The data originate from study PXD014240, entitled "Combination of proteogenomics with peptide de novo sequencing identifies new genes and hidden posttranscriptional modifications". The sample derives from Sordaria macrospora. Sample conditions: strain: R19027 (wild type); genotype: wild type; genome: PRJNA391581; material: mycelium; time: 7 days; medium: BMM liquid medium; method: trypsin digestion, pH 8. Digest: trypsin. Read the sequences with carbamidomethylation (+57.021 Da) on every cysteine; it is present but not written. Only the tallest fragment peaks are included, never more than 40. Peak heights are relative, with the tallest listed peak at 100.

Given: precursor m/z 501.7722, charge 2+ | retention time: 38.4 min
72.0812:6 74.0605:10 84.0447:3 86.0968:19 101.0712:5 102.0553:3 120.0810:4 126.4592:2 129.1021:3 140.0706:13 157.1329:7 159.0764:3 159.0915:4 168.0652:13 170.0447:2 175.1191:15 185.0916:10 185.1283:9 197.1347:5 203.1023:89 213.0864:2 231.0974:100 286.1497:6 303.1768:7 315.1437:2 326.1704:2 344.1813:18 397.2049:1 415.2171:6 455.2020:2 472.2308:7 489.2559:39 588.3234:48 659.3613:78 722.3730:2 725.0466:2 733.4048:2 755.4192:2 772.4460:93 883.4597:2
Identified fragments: 175.1191: y(1) +R; 303.1768: y(2) +Q; 489.2559: y(3) +W; 588.3234: y(4) +V; 659.3613: y(5) +A; 772.4460: y(6) +L; 231.0974: b(2) +TE; 344.1813: b(3) +L; 415.2171: b(4) +A; 286.1497: y(2)-NH3; 472.2308: y(3)-NH3; 755.4192: y(6)-NH3; 213.0864: b(2)-H2O; 326.1704: b(3)-H2O; 397.2049: b(4)-H2O; 74.0605: a(1); 203.1023: a(2); 157.1329: internal LA-CO; 185.1283: internal LA; 315.1437: internal WQ; 72.0812: V immonium; 84.0447: E-H2O immonium; 86.0968: L/I immonium; 101.0712: Q immonium; 102.0553: E immonium; 159.0915: W immonium
Proposed peptide: TELAVWQR
Conf.: 0.99
Other candidates: none found
Chemical formula: C45H71N13O13
Explained intensity: 90%
Organism: Sordaria macrospora
Measured neutral mass: 1001.530 Da